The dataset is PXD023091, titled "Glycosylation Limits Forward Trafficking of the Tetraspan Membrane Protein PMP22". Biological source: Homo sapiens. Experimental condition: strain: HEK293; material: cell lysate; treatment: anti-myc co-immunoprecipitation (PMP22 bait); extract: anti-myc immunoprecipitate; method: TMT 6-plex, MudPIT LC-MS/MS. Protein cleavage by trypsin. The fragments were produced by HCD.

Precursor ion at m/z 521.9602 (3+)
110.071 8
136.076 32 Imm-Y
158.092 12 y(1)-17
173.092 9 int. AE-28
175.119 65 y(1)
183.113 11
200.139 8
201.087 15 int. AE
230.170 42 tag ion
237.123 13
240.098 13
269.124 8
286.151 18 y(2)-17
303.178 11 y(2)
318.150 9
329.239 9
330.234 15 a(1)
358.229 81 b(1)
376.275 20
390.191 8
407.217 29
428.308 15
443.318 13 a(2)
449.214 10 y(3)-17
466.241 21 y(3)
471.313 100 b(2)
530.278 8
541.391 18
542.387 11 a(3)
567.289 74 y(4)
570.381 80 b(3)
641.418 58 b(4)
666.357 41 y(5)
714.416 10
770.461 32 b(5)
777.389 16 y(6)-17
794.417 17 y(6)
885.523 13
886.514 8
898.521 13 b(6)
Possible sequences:
#1 (+229.16)-QLVAEQVTYQR | 99%
Modifications: a TMT 6/10/11-plex tag on the N-terminus
Mass error: -2.0 ppm
Matched intensity: 79%
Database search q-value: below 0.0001
From protein: DNA replication licensing factor MCM2 (MCM2, P49736)
Taxon: Homo sapiens